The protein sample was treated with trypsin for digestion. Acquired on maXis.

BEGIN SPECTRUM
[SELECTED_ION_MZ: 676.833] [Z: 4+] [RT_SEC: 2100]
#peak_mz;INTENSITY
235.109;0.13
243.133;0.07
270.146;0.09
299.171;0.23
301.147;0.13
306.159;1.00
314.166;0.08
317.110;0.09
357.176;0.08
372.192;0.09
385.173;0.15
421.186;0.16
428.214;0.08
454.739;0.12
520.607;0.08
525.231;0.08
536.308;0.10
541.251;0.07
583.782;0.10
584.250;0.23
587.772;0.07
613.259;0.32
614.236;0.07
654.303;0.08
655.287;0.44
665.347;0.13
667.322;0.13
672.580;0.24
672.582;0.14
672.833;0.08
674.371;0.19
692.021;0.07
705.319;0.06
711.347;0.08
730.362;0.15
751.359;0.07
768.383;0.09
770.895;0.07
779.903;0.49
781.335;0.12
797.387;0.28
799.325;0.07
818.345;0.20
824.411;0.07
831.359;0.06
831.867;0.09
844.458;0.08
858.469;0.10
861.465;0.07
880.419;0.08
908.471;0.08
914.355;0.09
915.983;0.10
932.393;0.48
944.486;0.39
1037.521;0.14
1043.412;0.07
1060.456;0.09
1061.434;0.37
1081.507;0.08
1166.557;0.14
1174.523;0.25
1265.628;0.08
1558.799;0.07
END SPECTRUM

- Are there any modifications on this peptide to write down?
  No reportable modification.

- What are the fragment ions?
  y4+ (536.308); y5+ +E (665.347); y7+ +DK (908.471); y7++ (454.739); y8+ +E (1037.521); y9+ +E (1166.557); y9++ (583.782); y10+ +V (1265.628); y13+ +PPV (1558.799); y13++ (779.903); y16++ +GSK (915.983); y17++ +G (944.486); y18+++ +W (692.021); y19+++ +D (730.362); y20+++ +N (768.383); y21+++ +S (797.387); y13-H2O++ (770.895); b4-NH3+ (385.173); b6-H2O+ (613.259); b6-NH3+ (614.236); b9-NH3+ (914.355); b14-H2O++ (711.347); precursor-NH3++++ (672.580); int SND (317.110); precursor-NH3++++ isotope (672.833)

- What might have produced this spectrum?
  QSVSNDWGGSKPPVVEEDKEFLEK (99%)

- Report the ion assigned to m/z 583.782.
  m/z 583.782, ion y9++, the last 9 residues (EEDKEFLEK), charge 2+.